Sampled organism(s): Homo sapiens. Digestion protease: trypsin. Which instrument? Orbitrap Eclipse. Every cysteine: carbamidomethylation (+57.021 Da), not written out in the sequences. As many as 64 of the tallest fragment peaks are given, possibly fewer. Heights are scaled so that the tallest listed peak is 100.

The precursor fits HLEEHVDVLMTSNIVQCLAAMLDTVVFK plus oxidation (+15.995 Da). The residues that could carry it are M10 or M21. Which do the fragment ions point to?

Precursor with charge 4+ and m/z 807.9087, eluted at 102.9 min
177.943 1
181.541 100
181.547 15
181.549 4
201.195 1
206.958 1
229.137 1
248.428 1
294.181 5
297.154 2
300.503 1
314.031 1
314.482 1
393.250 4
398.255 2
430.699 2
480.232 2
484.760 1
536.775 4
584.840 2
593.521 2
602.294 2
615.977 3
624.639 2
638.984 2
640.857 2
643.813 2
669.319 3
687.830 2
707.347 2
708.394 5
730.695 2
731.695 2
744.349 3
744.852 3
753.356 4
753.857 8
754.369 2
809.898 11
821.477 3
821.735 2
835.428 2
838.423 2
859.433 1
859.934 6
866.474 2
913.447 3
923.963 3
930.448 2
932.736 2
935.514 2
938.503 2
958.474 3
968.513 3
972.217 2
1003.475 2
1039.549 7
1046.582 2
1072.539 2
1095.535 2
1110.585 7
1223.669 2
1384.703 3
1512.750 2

Localized to M21: HLEEHVDVLMTSNIVQCLAAM(+15.99)LDTVVFK. When tested against b14(2+) at 809.898, y9 at 1039.549 and y10 at 1110.585, the placement at M21 holds and the placement at M10 does not.

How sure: 0.99
Matched peaks: b14(2+) 809.898, y10 1110.585, y9 1039.549, y2 294.181, y6 708.394, b13(2+) 753.356, y3 393.250, b9(2+) 536.775, y8 968.513, b13-H2O(2+) isotope 744.852, y7 821.477, b16(3+) 615.977, b13-H2O(2+) 744.349, b17(3+) 669.319, y11 1223.669, b8(2+) 480.232, b7(2+) 430.699, b17(2+) 1003.475, b9 1072.539, b20(3+) 754.369, b11-H2O(2+) 643.813, y10-CH4SO 1046.582, b10(2+) 602.294, b19(3+) 730.695, b19(2+) 1095.535, b15(2+) 859.433, y8(2+) 484.760